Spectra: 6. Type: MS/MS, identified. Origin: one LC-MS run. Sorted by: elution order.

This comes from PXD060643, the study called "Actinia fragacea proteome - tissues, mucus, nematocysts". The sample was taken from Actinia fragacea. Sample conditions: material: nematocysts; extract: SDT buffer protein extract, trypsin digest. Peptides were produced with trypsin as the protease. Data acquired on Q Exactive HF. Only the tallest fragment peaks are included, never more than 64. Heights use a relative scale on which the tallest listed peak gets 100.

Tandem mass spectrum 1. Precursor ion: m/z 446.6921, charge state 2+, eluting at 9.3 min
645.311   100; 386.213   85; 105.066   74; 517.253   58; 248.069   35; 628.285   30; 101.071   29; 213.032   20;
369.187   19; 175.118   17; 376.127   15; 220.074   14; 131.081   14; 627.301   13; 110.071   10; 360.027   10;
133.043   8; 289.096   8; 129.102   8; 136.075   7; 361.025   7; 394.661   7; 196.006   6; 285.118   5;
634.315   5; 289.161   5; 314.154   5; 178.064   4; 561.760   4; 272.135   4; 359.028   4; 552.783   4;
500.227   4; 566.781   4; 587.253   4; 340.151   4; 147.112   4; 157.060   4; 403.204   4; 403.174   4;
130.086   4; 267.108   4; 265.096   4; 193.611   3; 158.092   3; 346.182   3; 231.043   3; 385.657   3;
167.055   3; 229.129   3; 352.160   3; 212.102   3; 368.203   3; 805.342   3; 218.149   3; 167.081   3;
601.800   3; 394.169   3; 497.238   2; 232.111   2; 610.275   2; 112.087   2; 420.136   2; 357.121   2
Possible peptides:
* SC[Carbamidomethyl]QMPNR (almost certain)
Chemical formula: C33H57N13O12S2 | Error: +0.6 ppm | Bond coverage: 6 of 6
Explained peaks:
645.311   100 = y5; 386.213   85 = y3; 105.066   74 = n/a; 517.253   58 = y4; 248.069   35 = b2; 628.285   30 = y5-NH3; 101.071   29 = Imm-Q; 213.032   20 = n/a;
369.187   19 = y3-NH3; 175.118   17 = y1; 376.127   15 = b3; 220.074   14 = a2; 131.081   14 = n/a; 627.301   13 = n/a; 110.071   10 = n/a; 360.027   10 = n/a;
133.043   8 = Imm-C(cam); 289.096   8 = int(C[Carbamidomethyl]Q); 129.102   8 = n/a; 136.075   7 = n/a; 361.025   7 = n/a; 394.661   7 = y6-NH3(2+); 196.006   6 = n/a; 285.118   5 = n/a;
634.315   5 = n/a; 289.161   5 = y2; 314.154   5 = n/a; 178.064   4 = n/a; 561.760   4 = n/a; 272.135   4 = y2-NH3; 359.028   4 = n/a; 552.783   4 = n/a;
500.227   4 = y4-NH3; 566.781   4 = n/a; 587.253   4 = n/a; 340.151   4 = n/a; 147.112   4 = n/a; 157.060   4 = n/a; 403.204   4 = n/a; 403.174   4 = y6(2+);
130.086   4 = n/a; 267.108   4 = n/a; 265.096   4 = n/a; 193.611   3 = n/a; 158.092   3 = y1-NH3; 346.182   3 = n/a; 231.043   3 = n/a; 385.657   3 = n/a;
167.055   3 = n/a; 229.129   3 = n/a; 352.160   3 = n/a; 212.102   3 = int(PN); 368.203   3 = y3-H2O; 805.342   3 = y6; 218.149   3 = n/a; 167.081   3 = n/a;
601.800   3 = n/a; 394.169   3 = n/a; 497.238   2 = n/a; 232.111   2 = n/a; 610.275   2 = n/a; 112.087   2 = Imm-R-NH3; 420.136   2 = int(C[Carbamidomethyl]QM); 357.121   2 = n/a

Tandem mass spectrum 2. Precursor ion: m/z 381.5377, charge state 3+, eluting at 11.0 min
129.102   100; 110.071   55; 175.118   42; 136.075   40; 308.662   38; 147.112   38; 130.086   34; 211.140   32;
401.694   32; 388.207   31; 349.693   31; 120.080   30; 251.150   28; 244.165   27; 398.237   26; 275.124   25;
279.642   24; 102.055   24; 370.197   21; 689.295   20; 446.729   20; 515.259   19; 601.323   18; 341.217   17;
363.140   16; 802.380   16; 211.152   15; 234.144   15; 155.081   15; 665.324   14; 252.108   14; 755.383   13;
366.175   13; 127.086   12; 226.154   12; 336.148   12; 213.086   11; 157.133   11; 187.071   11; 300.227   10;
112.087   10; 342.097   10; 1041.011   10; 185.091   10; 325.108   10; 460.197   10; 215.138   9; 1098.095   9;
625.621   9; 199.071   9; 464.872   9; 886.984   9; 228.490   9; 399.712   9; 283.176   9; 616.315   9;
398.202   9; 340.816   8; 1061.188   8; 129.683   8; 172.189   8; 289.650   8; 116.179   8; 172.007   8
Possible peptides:
* LHHLDEGPPK (almost certain)
Chemical formula: C51H79N15O15 | Error: +2.9 ppm | Bond coverage: 8 of 9
Explained peaks:
129.102   100 = y1-H2O; 110.071   55 = Imm-H; 175.118   42 = n/a; 136.075   40 = n/a; 308.662   38 = b5(2+); 147.112   38 = y1; 130.086   34 = y1-NH3; 211.140   32 = n/a;
401.694   32 = b7(2+); 388.207   31 = b3; 349.693   31 = n/a; 120.080   30 = n/a; 251.150   28 = b2; 244.165   27 = y2; 398.237   26 = y4; 275.124   25 = n/a;
279.642   24 = n/a; 102.055   24 = Imm-E; 370.197   21 = b3-H2O; 689.295   20 = n/a; 446.729   20 = y8(2+); 515.259   19 = y9(2+); 601.323   18 = n/a; 341.217   17 = y3;
363.140   16 = n/a; 802.380   16 = b7; 211.152   15 = n/a; 234.144   15 = n/a; 155.081   15 = n/a; 665.324   14 = n/a; 252.108   14 = n/a; 755.383   13 = y7;
366.175   13 = int(HLD); 127.086   12 = n/a; 226.154   12 = y2-H2O; 336.148   12 = n/a; 213.086   11 = n/a; 157.133   11 = n/a; 187.071   11 = n/a; 300.227   10 = n/a;
112.087   10 = n/a; 342.097   10 = n/a; 1041.011   10 = n/a; 185.091   10 = n/a; 325.108   10 = n/a; 460.197   10 = n/a; 215.138   9 = n/a; 1098.095   9 = n/a;
625.621   9 = n/a; 199.071   9 = n/a; 464.872   9 = n/a; 886.984   9 = n/a; 228.490   9 = n/a; 399.712   9 = n/a; 283.176   9 = n/a; 616.315   9 = b5;
398.202   9 = n/a; 340.816   8 = n/a; 1061.188   8 = n/a; 129.683   8 = n/a; 172.189   8 = n/a; 289.650   8 = n/a; 116.179   8 = n/a; 172.007   8 = n/a

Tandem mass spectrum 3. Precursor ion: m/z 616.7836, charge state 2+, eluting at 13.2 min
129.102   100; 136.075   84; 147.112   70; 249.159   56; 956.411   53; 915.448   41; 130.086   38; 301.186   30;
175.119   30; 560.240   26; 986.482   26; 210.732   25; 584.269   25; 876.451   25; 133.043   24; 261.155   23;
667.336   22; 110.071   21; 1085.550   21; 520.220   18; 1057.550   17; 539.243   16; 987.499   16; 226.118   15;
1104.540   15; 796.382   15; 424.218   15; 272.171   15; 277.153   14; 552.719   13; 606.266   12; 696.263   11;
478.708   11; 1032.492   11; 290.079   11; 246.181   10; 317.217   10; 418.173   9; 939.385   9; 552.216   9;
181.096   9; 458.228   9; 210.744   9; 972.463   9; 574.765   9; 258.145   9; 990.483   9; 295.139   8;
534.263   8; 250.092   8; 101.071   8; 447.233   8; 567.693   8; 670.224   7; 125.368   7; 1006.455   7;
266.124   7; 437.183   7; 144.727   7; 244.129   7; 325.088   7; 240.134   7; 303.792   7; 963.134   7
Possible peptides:
* LYC[Carbamidomethyl]EKDYNK (almost certain)
Chemical formula: C54H81N13O18S | Error: -1.4 ppm | Bond coverage: 8 of 8
Explained peaks:
129.102   100 = y1-H2O; 136.075   84 = Imm-Y; 147.112   70 = y1; 249.159   56 = a2; 956.411   53 = y7; 915.448   41 = n/a; 130.086   38 = y1-NH3; 301.186   30 = n/a;
175.119   30 = n/a; 560.240   26 = y8(2+); 986.482   26 = n/a; 210.732   25 = n/a; 584.269   25 = n/a; 876.451   25 = n/a; 133.043   24 = Imm-C(cam); 261.155   23 = y2;
667.336   22 = y5; 110.071   21 = n/a; 1085.550   21 = n/a; 520.220   18 = n/a; 1057.550   17 = n/a; 539.243   16 = y4; 987.499   16 = n/a; 226.118   15 = n/a;
1104.540   15 = n/a; 796.382   15 = y6; 424.218   15 = y3; 272.171   15 = n/a; 277.153   14 = b2; 552.719   13 = n/a; 606.266   12 = n/a; 696.263   11 = n/a;
478.708   11 = y7(2+); 1032.492   11 = n/a; 290.079   11 = n/a; 246.181   10 = n/a; 317.217   10 = n/a; 418.173   9 = int(C[Carbamidomethyl]EK); 939.385   9 = y7-NH3; 552.216   9 = n/a;
181.096   9 = n/a; 458.228   9 = n/a; 210.744   9 = n/a; 972.463   9 = n/a; 574.765   9 = n/a; 258.145   9 = n/a; 990.483   9 = n/a; 295.139   8 = n/a;
534.263   8 = n/a; 250.092   8 = n/a; 101.071   8 = n/a; 447.233   8 = n/a; 567.693   8 = n/a; 670.224   7 = n/a; 125.368   7 = n/a; 1006.455   7 = n/a;
266.124   7 = n/a; 437.183   7 = b3; 144.727   7 = n/a; 244.129   7 = y2-NH3; 325.088   7 = n/a; 240.134   7 = n/a; 303.792   7 = n/a; 963.134   7 = n/a

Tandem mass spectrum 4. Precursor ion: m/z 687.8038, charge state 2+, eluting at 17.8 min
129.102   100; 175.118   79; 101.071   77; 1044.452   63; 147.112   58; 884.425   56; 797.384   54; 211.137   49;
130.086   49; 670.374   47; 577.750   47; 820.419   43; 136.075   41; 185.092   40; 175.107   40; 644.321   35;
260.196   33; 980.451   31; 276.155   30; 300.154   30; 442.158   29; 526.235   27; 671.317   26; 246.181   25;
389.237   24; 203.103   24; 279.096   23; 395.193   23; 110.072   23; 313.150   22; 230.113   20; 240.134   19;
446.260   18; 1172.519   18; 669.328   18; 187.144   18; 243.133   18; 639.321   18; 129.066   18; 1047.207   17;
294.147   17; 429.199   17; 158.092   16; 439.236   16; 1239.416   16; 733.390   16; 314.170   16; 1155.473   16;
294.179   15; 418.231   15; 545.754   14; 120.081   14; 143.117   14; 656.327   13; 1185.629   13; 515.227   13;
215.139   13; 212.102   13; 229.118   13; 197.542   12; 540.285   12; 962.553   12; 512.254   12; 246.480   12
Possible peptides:
* TTQC[Carbamidomethyl]SGTIMTM[Oxidation]K (almost certain)
Chemical formula: C53H95N15O21S3 | Error: -4.3 ppm | Bond coverage: 9 of 11
Explained peaks:
129.102   100 = y1-H2O; 175.118   79 = n/a; 101.071   77 = Imm-Q; 1044.452   63 = y9; 147.112   58 = y1; 884.425   56 = y8; 797.384   54 = y7; 211.137   49 = n/a;
130.086   49 = y1-NH3; 670.374   47 = n/a; 577.750   47 = y10-H2O(2+); 820.419   43 = y8-CH4SO; 136.075   41 = n/a; 185.092   40 = b2-H2O; 175.107   40 = a2; 644.321   35 = n/a;
260.196   33 = n/a; 980.451   31 = y9-CH4SO; 276.155   30 = n/a; 300.154   30 = n/a; 442.158   29 = n/a; 526.235   27 = y4; 671.317   26 = n/a; 246.181   25 = n/a;
389.237   24 = n/a; 203.103   24 = b2; 279.096   23 = n/a; 395.193   23 = y3; 110.072   23 = n/a; 313.150   22 = b3-H2O; 230.113   20 = n/a; 240.134   19 = n/a;
446.260   18 = n/a; 1172.519   18 = y10; 669.328   18 = n/a; 187.144   18 = n/a; 243.133   18 = n/a; 639.321   18 = y5; 129.066   18 = n/a; 1047.207   17 = n/a;
294.147   17 = y2; 429.199   17 = n/a; 158.092   16 = n/a; 439.236   16 = n/a; 1239.416   16 = n/a; 733.390   16 = y7-CH4SO; 314.170   16 = n/a; 1155.473   16 = y10-NH3;
294.179   15 = n/a; 418.231   15 = n/a; 545.754   14 = n/a; 120.081   14 = n/a; 143.117   14 = n/a; 656.327   13 = n/a; 1185.629   13 = n/a; 515.227   13 = n/a;
215.139   13 = n/a; 212.102   13 = n/a; 229.118   13 = n/a; 197.542   12 = n/a; 540.285   12 = n/a; 962.553   12 = n/a; 512.254   12 = n/a; 246.480   12 = n/a

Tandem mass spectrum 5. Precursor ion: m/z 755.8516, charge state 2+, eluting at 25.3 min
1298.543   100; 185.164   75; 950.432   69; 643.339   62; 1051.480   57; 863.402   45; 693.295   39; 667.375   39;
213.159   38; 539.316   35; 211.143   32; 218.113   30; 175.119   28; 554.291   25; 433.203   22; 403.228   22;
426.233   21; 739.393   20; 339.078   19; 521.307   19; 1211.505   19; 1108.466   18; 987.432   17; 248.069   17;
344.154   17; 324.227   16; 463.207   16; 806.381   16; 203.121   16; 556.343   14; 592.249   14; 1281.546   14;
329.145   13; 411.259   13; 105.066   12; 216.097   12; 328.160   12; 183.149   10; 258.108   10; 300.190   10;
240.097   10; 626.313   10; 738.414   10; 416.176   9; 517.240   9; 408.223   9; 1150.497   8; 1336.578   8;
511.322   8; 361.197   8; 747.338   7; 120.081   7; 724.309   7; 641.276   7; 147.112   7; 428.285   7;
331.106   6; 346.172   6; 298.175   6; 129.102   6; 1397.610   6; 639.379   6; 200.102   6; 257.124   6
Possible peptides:
* FGRYPNEEDVER (highly likely)
Chemical formula: C65H95N19O23 | Error: +2.5 ppm | Bond coverage: 4 of 11
Explained peaks:
1298.543   100 = n/a; 185.164   75 = n/a; 950.432   69 = n/a; 643.339   62 = n/a; 1051.480   57 = n/a; 863.402   45 = n/a; 693.295   39 = n/a; 667.375   39 = n/a;
213.159   38 = n/a; 539.316   35 = n/a; 211.143   32 = n/a; 218.113   30 = n/a; 175.119   28 = y1; 554.291   25 = n/a; 433.203   22 = n/a; 403.228   22 = y3;
426.233   21 = n/a; 739.393   20 = n/a; 339.078   19 = n/a; 521.307   19 = n/a; 1211.505   19 = n/a; 1108.466   18 = b9; 987.432   17 = y8; 248.069   17 = n/a;
344.154   17 = n/a; 324.227   16 = n/a; 463.207   16 = n/a; 806.381   16 = n/a; 203.121   16 = n/a; 556.343   14 = n/a; 592.249   14 = n/a; 1281.546   14 = n/a;
329.145   13 = n/a; 411.259   13 = n/a; 105.066   12 = n/a; 216.097   12 = n/a; 328.160   12 = n/a; 183.149   10 = n/a; 258.108   10 = n/a; 300.190   10 = n/a;
240.097   10 = n/a; 626.313   10 = n/a; 738.414   10 = n/a; 416.176   9 = n/a; 517.240   9 = n/a; 408.223   9 = n/a; 1150.497   8 = y9; 1336.578   8 = b11;
511.322   8 = n/a; 361.197   8 = b3; 747.338   7 = p-NH3(2+); 120.081   7 = Imm-F; 724.309   7 = n/a; 641.276   7 = n/a; 147.112   7 = n/a; 428.285   7 = n/a;
331.106   6 = n/a; 346.172   6 = n/a; 298.175   6 = n/a; 129.102   6 = n/a; 1397.610   6 = n/a; 639.379   6 = n/a; 200.102   6 = n/a; 257.124   6 = n/a

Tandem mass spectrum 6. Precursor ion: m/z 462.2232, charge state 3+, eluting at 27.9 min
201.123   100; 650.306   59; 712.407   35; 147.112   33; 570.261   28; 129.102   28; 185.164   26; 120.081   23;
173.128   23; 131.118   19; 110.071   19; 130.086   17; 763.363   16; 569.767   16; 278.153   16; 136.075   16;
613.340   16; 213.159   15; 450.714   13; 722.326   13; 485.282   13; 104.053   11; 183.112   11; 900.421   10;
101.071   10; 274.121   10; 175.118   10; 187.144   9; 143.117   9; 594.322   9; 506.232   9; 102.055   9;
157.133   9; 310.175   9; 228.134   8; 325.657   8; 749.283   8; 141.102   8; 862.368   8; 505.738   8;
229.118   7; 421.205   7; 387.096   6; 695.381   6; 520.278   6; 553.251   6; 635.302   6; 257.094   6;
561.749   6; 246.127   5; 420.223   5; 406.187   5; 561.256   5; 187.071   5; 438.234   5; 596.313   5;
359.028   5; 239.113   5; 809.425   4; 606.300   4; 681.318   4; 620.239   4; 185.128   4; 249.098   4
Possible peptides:
* DLQQHGADELMK (almost certain)
Chemical formula: C57H93N17O21S | Error: +1.8 ppm | Bond coverage: 7 of 11
Explained peaks:
201.123   100 = a2; 650.306   59 = n/a; 712.407   35 = n/a; 147.112   33 = y1; 570.261   28 = y10-NH3(2+); 129.102   28 = y1-H2O; 185.164   26 = n/a; 120.081   23 = n/a;
173.128   23 = n/a; 131.118   19 = n/a; 110.071   19 = Imm-H; 130.086   17 = y1-NH3; 763.363   16 = y7; 569.767   16 = y10-H2O(2+); 278.153   16 = y2; 136.075   16 = n/a;
613.340   16 = n/a; 213.159   15 = n/a; 450.714   13 = y8(2+); 722.326   13 = n/a; 485.282   13 = n/a; 104.053   11 = Imm-M; 183.112   11 = n/a; 900.421   10 = y8;
101.071   10 = Imm-Q; 274.121   10 = n/a; 175.118   10 = n/a; 187.144   9 = n/a; 143.117   9 = n/a; 594.322   9 = n/a; 506.232   9 = y9-NH3(2+); 102.055   9 = Imm-E;
157.133   9 = n/a; 310.175   9 = n/a; 228.134   8 = n/a; 325.657   8 = n/a; 749.283   8 = n/a; 141.102   8 = n/a; 862.368   8 = n/a; 505.738   8 = y9-H2O(2+);
229.118   7 = b2; 421.205   7 = n/a; 387.096   6 = n/a; 695.381   6 = n/a; 520.278   6 = y4; 553.251   6 = n/a; 635.302   6 = y5; 257.094   6 = n/a;
561.749   6 = n/a; 246.127   5 = n/a; 420.223   5 = n/a; 406.187   5 = n/a; 561.256   5 = n/a; 187.071   5 = n/a; 438.234   5 = n/a; 596.313   5 = n/a;
359.028   5 = n/a; 239.113   5 = n/a; 809.425   4 = n/a; 606.300   4 = n/a; 681.318   4 = n/a; 620.239   4 = n/a; 185.128   4 = n/a; 249.098   4 = n/a